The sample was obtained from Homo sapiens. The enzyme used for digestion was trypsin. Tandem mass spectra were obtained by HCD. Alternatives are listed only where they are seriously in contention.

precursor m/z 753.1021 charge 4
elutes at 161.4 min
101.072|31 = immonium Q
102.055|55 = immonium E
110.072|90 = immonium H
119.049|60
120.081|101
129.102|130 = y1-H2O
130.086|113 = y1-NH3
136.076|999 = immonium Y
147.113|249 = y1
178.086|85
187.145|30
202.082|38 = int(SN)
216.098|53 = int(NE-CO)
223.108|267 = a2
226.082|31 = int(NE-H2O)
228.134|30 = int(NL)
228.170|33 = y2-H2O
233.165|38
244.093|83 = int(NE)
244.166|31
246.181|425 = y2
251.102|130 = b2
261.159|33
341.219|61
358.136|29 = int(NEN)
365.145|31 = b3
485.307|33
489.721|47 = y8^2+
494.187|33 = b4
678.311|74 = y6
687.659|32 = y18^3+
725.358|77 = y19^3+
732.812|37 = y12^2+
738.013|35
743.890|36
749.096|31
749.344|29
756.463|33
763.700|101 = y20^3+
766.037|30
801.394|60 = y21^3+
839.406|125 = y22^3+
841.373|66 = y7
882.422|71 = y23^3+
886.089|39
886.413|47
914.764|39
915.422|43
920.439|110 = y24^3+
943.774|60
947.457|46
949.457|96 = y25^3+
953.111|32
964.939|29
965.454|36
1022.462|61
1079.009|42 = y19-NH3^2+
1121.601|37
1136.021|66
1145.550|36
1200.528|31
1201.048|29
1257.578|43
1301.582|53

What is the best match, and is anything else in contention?
YSNENLDLARAQAVLEEDHYGMEDVK
Match probability: 0.99

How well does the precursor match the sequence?
Theoretical m/z 753.1028; mass error -1.0 ppm.

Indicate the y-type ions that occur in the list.
y1, y2, y6, y7, y8, y12, y18, y19, y20, y21, y22, y23, y24 and y25.